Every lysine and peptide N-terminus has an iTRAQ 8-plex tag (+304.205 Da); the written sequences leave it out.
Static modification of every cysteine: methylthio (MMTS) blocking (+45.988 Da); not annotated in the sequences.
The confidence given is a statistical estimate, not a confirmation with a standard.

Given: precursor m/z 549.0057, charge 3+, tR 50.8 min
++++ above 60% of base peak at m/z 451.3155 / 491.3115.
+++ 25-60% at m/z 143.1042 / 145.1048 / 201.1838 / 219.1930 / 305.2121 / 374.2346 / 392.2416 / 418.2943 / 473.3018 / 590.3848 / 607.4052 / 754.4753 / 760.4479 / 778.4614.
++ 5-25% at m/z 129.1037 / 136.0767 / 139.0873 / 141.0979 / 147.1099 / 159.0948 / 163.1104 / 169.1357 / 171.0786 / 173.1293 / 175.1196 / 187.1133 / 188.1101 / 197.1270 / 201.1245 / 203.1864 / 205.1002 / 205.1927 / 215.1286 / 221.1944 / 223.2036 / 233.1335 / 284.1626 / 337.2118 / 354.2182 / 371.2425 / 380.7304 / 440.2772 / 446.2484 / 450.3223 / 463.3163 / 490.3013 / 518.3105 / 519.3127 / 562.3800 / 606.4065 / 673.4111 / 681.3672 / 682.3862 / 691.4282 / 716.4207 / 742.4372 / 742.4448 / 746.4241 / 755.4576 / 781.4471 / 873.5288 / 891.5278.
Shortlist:
1. SVVTSIFGVK (high)
Modified residues: only the fixed ones
Mass error: -7.2 ppm
Explained intensity: 51%
Bonds covered: 8 of 9
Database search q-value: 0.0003
From protein: Isoleucine--tRNA ligase, cytoplasmic (IARS1, P41252)
Position in protein: 1116-1125
Neutral mass: 1643.995 Da
Labelled peaks:
173.1293  VT-CO internal
201.1245  VT internal
305.2121  tag ion
392.2416  b1
451.3155  y1
463.3163  a2
473.3018  b2-H2O
491.3115  b2
519.3127  y7-H2O++
562.3800  a3
590.3848  b3
607.4052  y3
673.4111  b4-H2O
691.4282  b4
754.4753  y4
760.4479  b5-H2O
778.4614  b5
873.5288  b6-H2O
891.5278  b6

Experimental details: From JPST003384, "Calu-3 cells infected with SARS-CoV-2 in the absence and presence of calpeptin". Species of origin: Homo sapiens. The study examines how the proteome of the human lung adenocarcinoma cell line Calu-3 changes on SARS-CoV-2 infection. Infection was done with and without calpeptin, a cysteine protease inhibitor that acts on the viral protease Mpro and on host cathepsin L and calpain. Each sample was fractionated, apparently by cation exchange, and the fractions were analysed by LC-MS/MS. The sample: strain: Calu-3; material: cells. Proteins were proteolysed with trypsin. Instrument for these spectra: TripleTOF 5600.